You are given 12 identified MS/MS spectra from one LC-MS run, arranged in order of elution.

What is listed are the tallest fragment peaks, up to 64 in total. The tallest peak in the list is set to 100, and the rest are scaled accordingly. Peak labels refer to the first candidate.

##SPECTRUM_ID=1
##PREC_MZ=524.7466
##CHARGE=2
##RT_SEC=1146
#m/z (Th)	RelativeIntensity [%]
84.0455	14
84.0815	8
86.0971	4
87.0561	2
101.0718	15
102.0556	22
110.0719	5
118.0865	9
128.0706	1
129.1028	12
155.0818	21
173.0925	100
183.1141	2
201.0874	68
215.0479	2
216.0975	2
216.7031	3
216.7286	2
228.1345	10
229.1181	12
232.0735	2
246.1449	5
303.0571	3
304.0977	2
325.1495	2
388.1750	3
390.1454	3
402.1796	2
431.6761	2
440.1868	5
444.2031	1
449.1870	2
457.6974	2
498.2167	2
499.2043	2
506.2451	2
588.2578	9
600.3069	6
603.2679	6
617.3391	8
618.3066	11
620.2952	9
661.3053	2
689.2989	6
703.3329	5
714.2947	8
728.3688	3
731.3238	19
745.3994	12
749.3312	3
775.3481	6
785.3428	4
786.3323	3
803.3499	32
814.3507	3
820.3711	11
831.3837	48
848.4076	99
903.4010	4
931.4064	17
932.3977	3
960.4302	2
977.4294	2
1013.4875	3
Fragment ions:
118.0865	y1 +V
246.1449	y2 +Q
617.3391	y5 +RTN
745.3994	y6 +Q
848.4076	y7 +C
201.0874	b2 +AE
304.0977	b3 +C
588.2578	b5 +QR
689.2989	b6 +T
803.3499	b7 +N
402.1796	b7(2+)
931.4064	b8 +Q
228.1345	y2-H2O
229.1181	y2-NH3
600.3069	y5-NH3
728.3688	y6-NH3
831.3837	y7-NH3
960.4302	y8-NH3
785.3428	b7-H2O
786.3323	b7-NH3
457.6974	b8-NH3(2+)
173.0925	a2
216.0975	int TN
232.0735	int CQ
388.1750	int CQR
84.0455	imm. E-H2O
87.0561	imm. N
101.0718	imm. Q
102.0556	imm. E
Proposed sequence: AECQRTNQV
How sure: 99%
Theoretical neutral mass: 1047.4767 Da | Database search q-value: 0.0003 | Precursor neutral mass: 1047.479 Da

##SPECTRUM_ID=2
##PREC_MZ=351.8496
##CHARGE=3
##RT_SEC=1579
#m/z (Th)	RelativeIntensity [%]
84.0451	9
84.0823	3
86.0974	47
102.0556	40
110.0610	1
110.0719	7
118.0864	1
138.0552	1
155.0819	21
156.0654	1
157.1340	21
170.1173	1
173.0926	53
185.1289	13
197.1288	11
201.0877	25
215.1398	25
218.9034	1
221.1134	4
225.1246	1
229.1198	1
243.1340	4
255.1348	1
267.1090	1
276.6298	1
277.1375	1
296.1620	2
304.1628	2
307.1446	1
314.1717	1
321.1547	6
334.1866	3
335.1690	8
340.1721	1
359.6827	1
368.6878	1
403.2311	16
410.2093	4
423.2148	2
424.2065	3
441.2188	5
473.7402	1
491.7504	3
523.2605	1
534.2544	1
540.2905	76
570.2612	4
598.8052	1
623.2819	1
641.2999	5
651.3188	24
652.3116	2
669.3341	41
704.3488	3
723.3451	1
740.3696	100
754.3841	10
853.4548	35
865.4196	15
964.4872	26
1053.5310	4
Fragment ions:
118.0864	y1 +V
403.2311	y3 +RE
540.2905	y4 +H
669.3341	y5 +E
335.1690	y5(2+)
740.3696	y6 +A
853.4548	y7 +L
491.7504	y8(2+) +E
201.0877	b2 +AE
314.1717	b3 +L
229.1198	y2-H2O
523.2605	y4-NH3
652.3116	y5-NH3
723.3451	y6-NH3
964.4872	y8-H2O
296.1620	b3-H2O
173.0926	a2
1053.5310	prec
157.1340	int LA-CO
185.1289	int LA
215.1398	int EL-CO
225.1246	int EL-H2O
243.1340	int EL
267.1090	int EH
84.0451	imm. E-H2O
86.0974	imm. L/I
102.0556	imm. E
110.0719	imm. H
Proposed sequence: AELAEHREV
How sure: 99%
Theoretical neutral mass: 1052.5251 Da | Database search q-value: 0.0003 | Precursor neutral mass: 1052.527 Da

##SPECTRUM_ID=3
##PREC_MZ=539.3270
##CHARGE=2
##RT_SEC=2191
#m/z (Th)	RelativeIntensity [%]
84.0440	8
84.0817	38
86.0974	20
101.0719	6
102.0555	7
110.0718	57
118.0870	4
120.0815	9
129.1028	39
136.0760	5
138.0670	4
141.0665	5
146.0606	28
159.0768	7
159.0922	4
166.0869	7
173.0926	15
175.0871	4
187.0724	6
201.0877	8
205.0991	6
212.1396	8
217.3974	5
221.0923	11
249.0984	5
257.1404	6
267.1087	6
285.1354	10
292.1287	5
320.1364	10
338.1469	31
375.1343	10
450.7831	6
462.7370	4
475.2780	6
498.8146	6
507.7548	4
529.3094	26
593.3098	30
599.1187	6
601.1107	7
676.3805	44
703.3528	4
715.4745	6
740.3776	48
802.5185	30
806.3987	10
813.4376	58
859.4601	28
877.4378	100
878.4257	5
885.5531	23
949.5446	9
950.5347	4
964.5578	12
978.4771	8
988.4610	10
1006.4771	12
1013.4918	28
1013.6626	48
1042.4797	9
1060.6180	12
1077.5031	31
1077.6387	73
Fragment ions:
715.4745	y6
802.5185	y7 +S
949.5446	y8 +M[Oxidation]
475.2780	y8(2+)
885.5531	y8-CH4SO
212.1396	b2-CH4SO
1077.6387	prec
84.0817	imm. K-NH3
86.0974	imm. L/I
Proposed sequence: KM[Oxidation]SSVKLRL
How sure: 90%
Theoretical neutral mass: 1076.6376 Da | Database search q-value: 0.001 | Precursor neutral mass: 1076.639 Da
Probable second peptide in the scan: AEHFSM[Oxidation]IRA (2+), giving b2 201.0877, b3 338.1469, y5 593.3098, y6 740.3776, y7 877.4378, b8 988.4610, y8 1006.4771

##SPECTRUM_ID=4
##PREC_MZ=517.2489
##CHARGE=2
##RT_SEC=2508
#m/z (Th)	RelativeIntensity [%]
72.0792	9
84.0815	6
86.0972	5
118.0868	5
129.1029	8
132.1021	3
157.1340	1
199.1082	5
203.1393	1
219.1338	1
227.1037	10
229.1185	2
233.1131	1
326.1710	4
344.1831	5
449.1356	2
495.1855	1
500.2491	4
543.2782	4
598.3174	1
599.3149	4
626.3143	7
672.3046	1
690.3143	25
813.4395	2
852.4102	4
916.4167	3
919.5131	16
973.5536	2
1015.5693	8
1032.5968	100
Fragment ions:
118.0868	y1 +V
344.1831	y3 +PE
543.2782	b5
690.3143	b6 +M[Oxidation]
916.4167	b8 +PE
229.1185	y2-H2O
326.1710	y3-H2O
626.3143	b6-CH4SO
672.3046	b6-H2O
852.4102	b8-CH4SO
449.1356	int DADM[Oxidation]
72.0792	imm. V
84.0815	imm. K-NH3
86.0972	imm. L/I
Proposed sequence: KLDADM[Oxidation]PEV
How sure: 90%
Theoretical neutral mass: 1032.4798 Da | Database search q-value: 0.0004 | Precursor neutral mass: 1032.483 Da

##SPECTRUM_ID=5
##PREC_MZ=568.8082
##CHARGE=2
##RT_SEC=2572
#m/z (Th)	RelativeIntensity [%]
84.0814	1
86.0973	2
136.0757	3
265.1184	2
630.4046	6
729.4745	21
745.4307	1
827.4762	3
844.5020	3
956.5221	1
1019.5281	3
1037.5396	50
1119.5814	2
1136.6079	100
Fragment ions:
729.4745	y6
844.5020	y7 +D
1019.5281	b8
827.4762	y7-NH3
956.5221	y8-NH3
265.1184	a2
1136.6079	prec
86.0973	imm. L/I
136.0757	imm. Y
Proposed sequence: YEDIRVSRV
How sure: 90%
Theoretical neutral mass: 1135.5986 Da | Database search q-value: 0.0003 | Precursor neutral mass: 1135.602 Da

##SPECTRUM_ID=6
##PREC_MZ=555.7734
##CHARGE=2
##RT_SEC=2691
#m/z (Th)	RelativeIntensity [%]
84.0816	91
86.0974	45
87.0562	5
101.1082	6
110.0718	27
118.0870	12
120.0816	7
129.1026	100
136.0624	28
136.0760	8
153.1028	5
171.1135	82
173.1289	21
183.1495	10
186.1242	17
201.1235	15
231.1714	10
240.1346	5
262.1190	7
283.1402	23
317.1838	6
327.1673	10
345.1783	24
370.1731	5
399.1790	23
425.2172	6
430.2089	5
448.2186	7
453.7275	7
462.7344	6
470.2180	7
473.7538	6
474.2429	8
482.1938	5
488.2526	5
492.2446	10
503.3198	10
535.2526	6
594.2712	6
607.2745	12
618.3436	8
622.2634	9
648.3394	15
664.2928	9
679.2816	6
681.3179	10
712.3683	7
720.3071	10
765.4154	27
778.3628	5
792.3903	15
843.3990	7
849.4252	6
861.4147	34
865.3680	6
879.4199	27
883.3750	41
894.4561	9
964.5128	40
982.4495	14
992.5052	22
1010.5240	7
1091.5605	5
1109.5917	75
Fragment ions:
262.1190	y2 +GW
399.1790	y3 +H
470.2180	y4 +A
720.3071	y6 +SY
883.3750	y7 +Y
982.4495	y8 +V
712.3683	b6
849.4252	b7 +H
425.2172	b7(2+)
453.7275	b8(2+) +G
865.3680	y7-H2O
101.1082	a1
84.0816	imm. K-NH3
110.0718	imm. H
136.0760	imm. Y
Proposed sequence: KVYSYAHGW
How sure: 99%
Theoretical neutral mass: 1109.5294 Da | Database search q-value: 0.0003 | Precursor neutral mass: 1109.532 Da

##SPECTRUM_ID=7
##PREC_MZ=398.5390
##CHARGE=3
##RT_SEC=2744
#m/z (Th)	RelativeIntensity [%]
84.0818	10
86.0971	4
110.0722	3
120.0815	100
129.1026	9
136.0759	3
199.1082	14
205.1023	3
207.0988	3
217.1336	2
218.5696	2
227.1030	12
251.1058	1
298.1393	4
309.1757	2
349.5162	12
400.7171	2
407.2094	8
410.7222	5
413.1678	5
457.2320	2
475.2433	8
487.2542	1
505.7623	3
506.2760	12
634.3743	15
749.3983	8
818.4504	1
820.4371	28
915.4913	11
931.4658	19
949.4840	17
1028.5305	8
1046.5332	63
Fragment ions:
251.1058	y2 +TM
407.2094	y3 +R
506.2760	y4 +V
634.3743	y5 +K
749.3983	y6 +D
820.4371	y7 +A
410.7222	y7(2+)
949.4840	y8 +E
475.2433	y8(2+)
1046.5332	y9 +P
349.5162	y9(3+)
309.1757	y5-NH3(2+)
931.4658	y8-H2O
1028.5305	y9-H2O
217.1336	a2
199.1082	int PE-CO
227.1030	int PE
298.1393	int PEA
413.1678	int PEAD
84.0818	imm. K-NH3
120.0815	imm. F
Proposed sequence: FPEADKVRTM
How sure: 99%
Theoretical neutral mass: 1192.5910 Da | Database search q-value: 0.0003 | Precursor neutral mass: 1192.595 Da

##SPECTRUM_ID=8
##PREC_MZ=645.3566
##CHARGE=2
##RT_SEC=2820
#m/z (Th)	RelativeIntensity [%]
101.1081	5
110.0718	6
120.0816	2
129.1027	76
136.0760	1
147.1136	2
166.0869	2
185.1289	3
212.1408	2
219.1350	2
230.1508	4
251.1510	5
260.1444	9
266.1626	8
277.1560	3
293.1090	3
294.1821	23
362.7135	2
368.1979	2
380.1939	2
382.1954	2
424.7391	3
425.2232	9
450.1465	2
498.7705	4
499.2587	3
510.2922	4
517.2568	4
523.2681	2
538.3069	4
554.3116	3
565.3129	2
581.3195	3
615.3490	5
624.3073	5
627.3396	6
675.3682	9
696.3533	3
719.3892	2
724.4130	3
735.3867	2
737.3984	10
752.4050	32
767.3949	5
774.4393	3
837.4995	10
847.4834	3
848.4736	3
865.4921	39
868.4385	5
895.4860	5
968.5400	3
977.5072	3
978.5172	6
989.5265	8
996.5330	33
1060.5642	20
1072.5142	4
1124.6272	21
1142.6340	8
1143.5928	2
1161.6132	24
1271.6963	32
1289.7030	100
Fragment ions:
166.0869	y1 +F
294.1821	y2 +K
425.2232	y3 +M
538.3069	y4 +L
675.3682	y5 +H
774.4393	y6 +V
989.5265	y8 +SQ
1060.5642	y9 +A
1161.6132	y10 +T
230.1508	b2 +KT
615.3490	b6
752.4050	b7 +H
865.4921	b8 +L
996.5330	b9 +M
498.7705	b9(2+)
1124.6272	b10 +K
277.1560	y2-NH3
1143.5928	y10-H2O
212.1408	b2-H2O
735.3867	b7-NH3
368.1979	b7-NH3(2+)
847.4834	b8-H2O
848.4736	b8-NH3
424.7391	b8-NH3(2+)
978.5172	b9-H2O
101.1081	a1
724.4130	a7
837.4995	a8
968.5400	a9
1289.7030	prec
251.1510	int HL
260.1444	int MK
110.0718	imm. H
120.0816	imm. F
Proposed sequence: KTASQVHLMKF
How sure: 99%
Theoretical neutral mass: 1288.6962 Da | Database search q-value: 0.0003 | Precursor neutral mass: 1288.699 Da

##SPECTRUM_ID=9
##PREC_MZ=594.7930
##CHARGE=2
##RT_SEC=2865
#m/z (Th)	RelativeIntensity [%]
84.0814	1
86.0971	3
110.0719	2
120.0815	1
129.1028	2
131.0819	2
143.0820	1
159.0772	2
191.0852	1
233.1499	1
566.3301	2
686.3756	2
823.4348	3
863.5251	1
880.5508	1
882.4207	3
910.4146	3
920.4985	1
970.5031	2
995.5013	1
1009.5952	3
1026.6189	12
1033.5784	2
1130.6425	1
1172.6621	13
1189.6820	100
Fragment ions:
686.3756	y5
823.4348	y6 +H
970.5031	y7 +F
910.4146	b7
191.0852	a2
882.4207	a7
86.0971	imm. L/I
110.0719	imm. H
120.0815	imm. F
Proposed sequence: SMFHNRHLF
How sure: 90%
Theoretical neutral mass: 1187.5658 Da | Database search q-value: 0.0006 | Precursor neutral mass: 1187.571 Da

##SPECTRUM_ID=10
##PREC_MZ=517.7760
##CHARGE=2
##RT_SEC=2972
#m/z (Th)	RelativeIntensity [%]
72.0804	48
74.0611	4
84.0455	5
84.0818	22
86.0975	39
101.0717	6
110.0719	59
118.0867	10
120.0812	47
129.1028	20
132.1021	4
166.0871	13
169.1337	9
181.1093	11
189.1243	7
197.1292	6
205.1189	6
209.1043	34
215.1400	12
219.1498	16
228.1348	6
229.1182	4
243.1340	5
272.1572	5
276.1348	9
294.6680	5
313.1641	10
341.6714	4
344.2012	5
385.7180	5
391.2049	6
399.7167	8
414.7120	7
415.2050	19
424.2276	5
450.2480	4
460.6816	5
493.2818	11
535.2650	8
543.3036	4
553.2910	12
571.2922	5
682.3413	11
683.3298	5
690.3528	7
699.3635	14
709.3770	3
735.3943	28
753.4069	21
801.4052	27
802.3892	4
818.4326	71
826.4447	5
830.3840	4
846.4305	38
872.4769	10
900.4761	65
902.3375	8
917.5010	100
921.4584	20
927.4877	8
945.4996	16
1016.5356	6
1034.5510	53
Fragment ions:
189.1243	y2 +VA
826.4447	y7
209.1043	b2 +HA
424.2276	b4 +SK
571.2922	b5 +F
699.3635	b6 +Q
846.4305	b7 +F
945.4996	b8 +V
553.2910	b5-H2O
682.3413	b6-NH3
341.6714	b6-NH3(2+)
414.7120	b7-H2O(2+)
415.2050	b7-NH3(2+)
927.4877	b8-H2O
181.1093	a2
543.3036	a5
818.4326	a7
917.5010	a8
1034.5510	prec
72.0804	imm. V
84.0455	imm. Q-NH3
84.0818	imm. K-NH3
101.0717	imm. Q
110.0719	imm. H
120.0812	imm. F
Proposed sequence: HASKFQFVA
How sure: 99%
Theoretical neutral mass: 1033.5345 Da | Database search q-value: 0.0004 | Precursor neutral mass: 1033.537 Da

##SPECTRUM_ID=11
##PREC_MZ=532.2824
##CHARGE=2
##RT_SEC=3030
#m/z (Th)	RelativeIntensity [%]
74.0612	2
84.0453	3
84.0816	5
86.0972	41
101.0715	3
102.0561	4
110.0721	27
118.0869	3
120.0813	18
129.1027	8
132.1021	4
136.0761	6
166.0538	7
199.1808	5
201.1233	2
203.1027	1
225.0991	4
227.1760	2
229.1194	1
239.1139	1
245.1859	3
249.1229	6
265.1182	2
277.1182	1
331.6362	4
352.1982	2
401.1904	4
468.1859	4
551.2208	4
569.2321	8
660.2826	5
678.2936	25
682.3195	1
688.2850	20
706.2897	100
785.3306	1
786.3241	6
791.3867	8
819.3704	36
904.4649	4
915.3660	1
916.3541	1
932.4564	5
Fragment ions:
132.1021	y1 +L
245.1859	y2 +I
225.0991	b2 +HS
468.1859	b4 +QD
569.2321	b5 +T
706.2897	b6 +H
819.3704	b7 +L
932.4564	b8 +I
227.1760	y2-H2O
551.2208	b5-H2O
688.2850	b6-H2O
401.1904	b7-H2O(2+)
678.2936	a6
904.4649	a8
239.1139	int TH
352.1982	int THL
74.0612	imm. T
84.0453	imm. Q-NH3
86.0972	imm. L/I
101.0715	imm. Q
110.0721	imm. H
Proposed sequence: HSQDTHLIL
How sure: 99%
Theoretical neutral mass: 1062.5458 Da | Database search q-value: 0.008 | Precursor neutral mass: 1062.550 Da

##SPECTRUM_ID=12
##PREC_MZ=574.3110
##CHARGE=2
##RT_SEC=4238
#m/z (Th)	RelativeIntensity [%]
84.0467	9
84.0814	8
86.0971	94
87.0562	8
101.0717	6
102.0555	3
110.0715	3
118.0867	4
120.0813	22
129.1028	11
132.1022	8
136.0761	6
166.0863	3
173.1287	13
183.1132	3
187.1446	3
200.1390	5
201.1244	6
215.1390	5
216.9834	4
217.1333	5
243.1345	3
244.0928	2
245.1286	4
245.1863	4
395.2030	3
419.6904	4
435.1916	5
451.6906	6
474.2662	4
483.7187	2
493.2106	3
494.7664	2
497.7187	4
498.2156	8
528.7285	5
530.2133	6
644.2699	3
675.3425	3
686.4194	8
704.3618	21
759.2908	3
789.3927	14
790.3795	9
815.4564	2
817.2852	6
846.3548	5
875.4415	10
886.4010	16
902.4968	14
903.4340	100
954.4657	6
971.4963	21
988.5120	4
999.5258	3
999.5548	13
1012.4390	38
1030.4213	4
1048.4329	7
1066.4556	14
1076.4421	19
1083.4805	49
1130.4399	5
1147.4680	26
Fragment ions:
132.1022	y1 +L
245.1863	y2 +L
243.1345	b2 +LE
675.3425	b5 +REF
789.3927	b6 +N
395.2030	b6(2+)
903.4340	b7 +N
886.4010	b7-NH3
215.1390	a2
875.4415	a7
86.0971	imm. L/I
87.0562	imm. N
102.0555	imm. E
120.0813	imm. F
Proposed sequence: LEREFNNLL
How sure: 98%
Theoretical neutral mass: 1146.6033 Da | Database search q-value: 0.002 | Precursor neutral mass: 1146.607 Da

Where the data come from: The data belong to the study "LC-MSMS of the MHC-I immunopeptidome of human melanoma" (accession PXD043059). The sample comes from Homo sapiens. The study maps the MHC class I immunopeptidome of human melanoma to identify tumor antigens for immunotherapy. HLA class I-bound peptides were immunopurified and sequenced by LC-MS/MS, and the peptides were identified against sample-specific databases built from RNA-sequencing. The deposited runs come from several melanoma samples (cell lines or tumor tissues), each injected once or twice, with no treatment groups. Conditions of this sample: extract: MHC class I immunoprecipitated peptides. Was there a digestion step? No, the peptides were measured without protease treatment. The mass spectrometer was orbitrap.